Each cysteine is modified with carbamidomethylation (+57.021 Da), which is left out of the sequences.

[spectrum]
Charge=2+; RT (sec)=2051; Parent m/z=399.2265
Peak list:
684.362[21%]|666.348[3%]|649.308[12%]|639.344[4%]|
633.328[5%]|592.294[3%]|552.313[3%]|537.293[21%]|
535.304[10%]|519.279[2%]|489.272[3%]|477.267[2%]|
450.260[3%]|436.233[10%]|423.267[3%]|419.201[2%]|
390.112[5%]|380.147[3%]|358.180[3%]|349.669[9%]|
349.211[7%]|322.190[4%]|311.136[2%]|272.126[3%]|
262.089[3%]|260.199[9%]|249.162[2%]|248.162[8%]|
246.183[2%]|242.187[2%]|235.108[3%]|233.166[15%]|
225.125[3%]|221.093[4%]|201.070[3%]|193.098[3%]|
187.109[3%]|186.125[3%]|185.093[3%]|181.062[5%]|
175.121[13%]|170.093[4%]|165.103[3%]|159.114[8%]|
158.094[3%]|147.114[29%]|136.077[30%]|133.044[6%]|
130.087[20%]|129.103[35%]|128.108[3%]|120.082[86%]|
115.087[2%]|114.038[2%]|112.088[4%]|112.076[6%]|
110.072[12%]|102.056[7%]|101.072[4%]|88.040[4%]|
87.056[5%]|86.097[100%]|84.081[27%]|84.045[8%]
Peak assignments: 147.11 is y1 +K, 248.16 is y2 +T, 349.21 is y3 +T, 450.26 is y4 +T, 537.29 is y5 +S, 684.36 is y6 +F, 129.10 is y1-H2O, 130.09 is y1-NH3, 519.28 is y5-H2O, 666.35 is y6-H2O, 633.33 is b6-H2O, 233.17 is a2, 235.11 is int. FS, 84.08 is imm K-NH3, 86.10 is imm L/I, 120.08 is imm F
Sequence: IFSTTTK
P(correct): 0.99
Mods: none
Formula: C36H60N8O12
Calculated mass: 796.4331 Da
Precursor mass error: +6.7 ppm
Matched intensity: 61%
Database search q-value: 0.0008
Protein: Cholesterol side-chain cleavage enzyme, mitochondrial (CYP315A1, L0N747)
Position in protein: 228-234
Species: Bombyx mori
Observed mass: 796.438 Da
Order not fixed by the main ion series: none

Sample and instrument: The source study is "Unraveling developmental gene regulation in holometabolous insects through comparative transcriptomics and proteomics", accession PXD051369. Sample from Bombyx mori. Recorded for this sample: material: whole animal; time: egg, freshly laid (white); stage: egg. The protease used was trypsin. Instrument: Orbitrap Exploris 480; fragmentation: HCD.